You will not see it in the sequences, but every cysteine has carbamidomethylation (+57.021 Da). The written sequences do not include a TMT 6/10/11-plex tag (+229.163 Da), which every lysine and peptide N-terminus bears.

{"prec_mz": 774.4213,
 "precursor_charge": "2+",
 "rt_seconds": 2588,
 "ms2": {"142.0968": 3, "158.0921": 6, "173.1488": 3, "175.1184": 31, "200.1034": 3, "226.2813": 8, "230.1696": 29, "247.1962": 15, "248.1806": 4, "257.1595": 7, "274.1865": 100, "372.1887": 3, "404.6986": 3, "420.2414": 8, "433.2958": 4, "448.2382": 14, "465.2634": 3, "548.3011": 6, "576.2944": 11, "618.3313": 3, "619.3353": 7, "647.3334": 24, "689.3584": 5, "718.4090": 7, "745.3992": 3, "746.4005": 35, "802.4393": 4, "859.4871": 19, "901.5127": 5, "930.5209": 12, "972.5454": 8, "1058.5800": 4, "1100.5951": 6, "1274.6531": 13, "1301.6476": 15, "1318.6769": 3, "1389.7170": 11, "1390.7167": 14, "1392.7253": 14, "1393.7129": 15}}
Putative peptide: W[+31.9898]QAVLAQTDVR
Confidence in the match: 90%
Alternatives: none
Mods: dioxidation on W1; Bond coverage: 9 of 10; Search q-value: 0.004; Observed mass: 1546.828 Da; Stretches of unproven order: T8-D9
Annotated peaks: 158.0921 is y1-NH3; 175.1184 is y1; 200.1034 is internal-QA; 230.1696 is tag ion; 257.1595 is y2-NH3; 274.1865 is y2; 372.1887 is y3-NH3; 420.2414 is a1; 448.2382 is b1; 548.3011 is a2; 576.2944 is b2; 619.3353 is a3; 647.3334 is b3; 689.3584 is y6; 718.4090 is a4; 746.4005 is b4; 802.4393 is y7; 859.4871 is b5; 901.5127 is y8; 930.5209 is b6; 972.5454 is y9; 1058.5800 is b7; 1100.5951 is y10; 1274.6531 is b9

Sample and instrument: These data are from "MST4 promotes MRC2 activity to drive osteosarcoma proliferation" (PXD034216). The sample under study is from Homo sapiens. Sample conditions: strain: SaOS-2; material: osteosarcoma cells; tmt mix: MST4 overexpression and empty vector control, three replicates each. Cleaved with trypsin. Acquired on Orbitrap Fusion with HCD.